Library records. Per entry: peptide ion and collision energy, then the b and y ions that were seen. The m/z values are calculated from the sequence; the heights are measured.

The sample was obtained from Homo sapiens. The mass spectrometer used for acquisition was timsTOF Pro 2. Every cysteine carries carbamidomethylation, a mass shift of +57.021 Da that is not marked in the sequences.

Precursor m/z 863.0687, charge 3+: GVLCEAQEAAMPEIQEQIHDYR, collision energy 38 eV
[270.181, 480] <b3>
[338.182, 999] <y2>
[430.212, 682] <b4>
[453.209, 366] <y3>
[544.760, 393] <y8++>
[559.254, 420] <b5>
[590.268, 557] <y4>
[601.302, 497] <y9++>
[630.292, 393] <b6>
[665.823, 524] <y10++>
[703.352, 535] <y5>
[714.349, 868] <y11++>
[758.350, 344] <b7>
[779.870, 579] <y12++>
[815.388, 497] <y13++>
[831.411, 207] <y6>
[850.907, 399] <y14++>
[887.393, 431] <b8>
[915.428, 426] <y15++>
[958.430, 279] <b9>
[960.453, 218] <y7>
[979.457, 600] <y16++>
[1014.976, 393] <y17++>
[1029.467, 508] <b10>
[1079.497, 573] <y18++>
[1088.512, 431] <y8>
[1159.512, 470] <y19++>
[1160.507, 404] <b11>
[1201.596, 197] <y9>
[1216.054, 131] <y20++>
[1427.691, 186] <y11>

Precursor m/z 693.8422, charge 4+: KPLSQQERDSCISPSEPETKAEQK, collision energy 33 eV
[275.171, 375] <y2>
[465.748, 999] <y8++>
[475.251, 67] <y4>
[554.330, 197] <b5>
[585.299, 341] <b10++>
[603.346, 130] <y5>
[622.312, 312] <y11++>
[665.314, 768] <b11++>
[665.828, 668] <y12++>
[704.394, 547] <y6>
[721.856, 279] <b12++>
[722.370, 476] <y13++>
[765.372, 557] <b13++>
[802.385, 303] <y14++>
[833.436, 130] <y7>
[857.415, 629] <b15++>
[921.936, 394] <b16++>
[930.489, 423] <y8>
[1059.532, 322] <y9>
[1146.564, 125] <y10>
[1330.649, 43] <y12>

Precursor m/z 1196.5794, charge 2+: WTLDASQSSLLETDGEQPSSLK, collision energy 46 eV
[288.134, 444] <b2>
[347.229, 999] <y3>
[516.245, 900] <b4>
[531.314, 703] <y5>
[587.282, 148] <b5>
[659.372, 555] <y6>
[845.436, 629] <y8>
[960.463, 715] <y9>
[976.437, 987] <b9>
[1061.511, 358] <y10>
[1089.521, 469] <b10>
[1190.554, 493] <y11>
[1202.605, 629] <b11>
[1303.638, 641] <y12>
[1331.648, 111] <b12>

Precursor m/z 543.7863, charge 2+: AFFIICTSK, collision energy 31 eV
[219.113, 214] <b2>
[234.145, 98] <y2>
[335.193, 144] <y3>
[366.181, 199] <b3>
[479.265, 214] <b4>
[495.223, 396] <y4>
[608.307, 999] <y5>
[721.391, 653] <y6>
[868.460, 707] <y7>
[1015.528, 179] <y8>

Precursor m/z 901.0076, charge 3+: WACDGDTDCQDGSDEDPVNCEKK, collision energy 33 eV
[258.124, 205] <b2>
[404.250, 48] <y3>
[418.154, 325] <b3>
[437.726, 401] <y7++>
[533.181, 445] <b4>
[559.761, 392] <y9++>
[564.281, 220] <y4>
[590.203, 172] <b5>
[617.274, 559] <y10++>
[660.790, 335] <y11++>
[678.324, 349] <y5>
[689.301, 626] <y12++>
[705.230, 249] <b6>
[746.815, 335] <y13++>
[777.392, 239] <y6>
[806.277, 311] <b7>
[810.844, 731] <y14++>
[874.445, 201] <y7>
[890.859, 421] <y15++>
[921.304, 163] <b8>
[948.373, 497] <y16++>
[989.472, 182] <y8>
[998.897, 401] <y17++>
[1056.410, 205] <y18++>
[1084.921, 999] <y19++>
[1118.515, 253] <y9>
[1142.434, 287] <y20++>
[1209.394, 43] <b10>
[1222.450, 301] <y21++>
[1233.542, 220] <y10>
[1257.968, 507] <y22++>
[1277.955, 272] <b22++>
[1324.421, 579] <b11>
[1377.595, 57] <y12>
[1468.474, 43] <b13>
[1492.622, 120] <y13>

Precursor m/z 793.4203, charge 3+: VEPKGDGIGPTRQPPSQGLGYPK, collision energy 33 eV
[407.229, 666] <y3>
[464.250, 793] <y4>
[586.309, 450] <y11++>
[626.314, 646] <b6>
[634.356, 529] <y6>
[668.354, 500] <b13++>
[763.410, 529] <y14++>
[791.920, 519] <y15++>
[853.441, 548] <b9>
[872.952, 637] <b17++>
[876.973, 539] <y17++>
[934.487, 783] <y18++>
[962.997, 999] <y19++>
[986.516, 598] <b20++>
[1068.048, 500] <b21++>
[1075.571, 656] <y21++>

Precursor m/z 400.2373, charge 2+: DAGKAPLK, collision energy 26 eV
[260.197, 593] <y2>
[357.250, 788] <y3>
[372.188, 523] <b4>
[428.287, 632] <y4>
[443.225, 656] <b5>
[540.278, 382] <b6>
[556.382, 999] <y5>
[613.403, 562] <y6>
[653.362, 351] <b7>
[684.440, 187] <y7>

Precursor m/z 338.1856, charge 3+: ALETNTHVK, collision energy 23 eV
[246.181, 527] <y2>
[383.240, 819] <y3>
[484.288, 999] <y4>
[598.331, 571] <y5>
[699.378, 490] <y6>
[828.421, 248] <y7>

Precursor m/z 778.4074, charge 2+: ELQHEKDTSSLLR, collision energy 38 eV
[288.203, 467] <y2>
[488.319, 608] <y4>
[508.251, 478] <b4>
[637.294, 423] <b5>
[676.399, 586] <y6>
[791.426, 695] <y7>
[880.416, 619] <b7>
[919.521, 999] <y8>
[981.464, 369] <b8>
[1048.563, 619] <y9>
[1185.622, 521] <y10>

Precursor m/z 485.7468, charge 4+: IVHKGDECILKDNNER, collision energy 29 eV
[324.141, 421] <y5++>
[390.206, 431] <b7++>
[418.204, 250] <y3>
[444.730, 338] <y7++>
[532.247, 637] <y4>
[581.288, 353] <y9++>
[645.809, 201] <y10++>
[647.274, 607] <y5>
[703.322, 147] <y11++>
[731.833, 338] <y12++>
[775.369, 999] <y6>
[779.405, 127] <b7>
[795.881, 343] <y13++>
[888.453, 495] <y7>
[939.435, 98] <b8>
[1001.537, 304] <y8>
[1161.568, 201] <y9>

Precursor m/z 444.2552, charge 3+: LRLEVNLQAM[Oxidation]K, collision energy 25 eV
[270.192, 333] <b2>
[294.148, 327] <y2>
[365.185, 388] <y3>
[383.277, 248] <b3>
[493.244, 254] <y4>
[512.319, 745] <b4>
[606.328, 260] <y5>
[611.388, 497] <b5>
[720.371, 157] <y6>
[725.430, 999] <b6>
[838.515, 484] <b7>

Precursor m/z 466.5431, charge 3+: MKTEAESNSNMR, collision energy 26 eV
[306.159, 624] <y2>
[420.202, 999] <y3>
[489.713, 884] <b9++>
[490.233, 510] <b4>
[507.234, 645] <y4>
[561.270, 801] <b5>
[621.277, 624] <y5>
[690.313, 375] <b6>
[708.309, 687] <y6>
[777.345, 395] <b7>
[837.352, 812] <y7>
[908.389, 593] <y8>
[1138.479, 468] <y10>

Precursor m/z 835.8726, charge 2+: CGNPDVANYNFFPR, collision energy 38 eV
[218.059, 834] <b2>
[272.172, 464] <y2>
[332.102, 873] <b3>
[419.240, 543] <y3>
[429.155, 157] <b4>
[544.182, 79] <b5>
[566.309, 959] <y4>
[643.250, 999] <b6>
[680.352, 488] <y5>
[714.288, 401] <b7>
[828.331, 409] <b8>
[843.415, 708] <y6>
[957.458, 865] <y7>
[991.394, 433] <b9>
[1028.495, 739] <y8>
[1105.437, 448] <b10>
[1127.563, 496] <y9>
[1242.590, 574] <y10>
[1252.505, 354] <b11>
[1339.643, 425] <y11>
[1453.686, 189] <y12>
[1510.707, 71] <y13>

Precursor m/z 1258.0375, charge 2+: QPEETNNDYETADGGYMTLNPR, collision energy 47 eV
[272.172, 827] <y2>
[386.215, 999] <y3>
[499.299, 496] <y4>
[585.251, 472] <b5>
[600.346, 337] <y5>
[731.387, 380] <y6>
[813.337, 61] <b7>
[894.450, 276] <y7>
[928.364, 386] <b8>
[951.472, 313] <y8>
[1008.493, 337] <y9>
[1091.428, 190] <b9>
[1123.520, 417] <y10>
[1194.557, 306] <y11>
[1220.470, 368] <b10>
[1295.605, 74] <y12>
[1321.518, 306] <b11>
[1392.555, 386] <b12>
[1424.647, 116] <y13>
[1564.603, 221] <b14>
[1587.711, 208] <y14>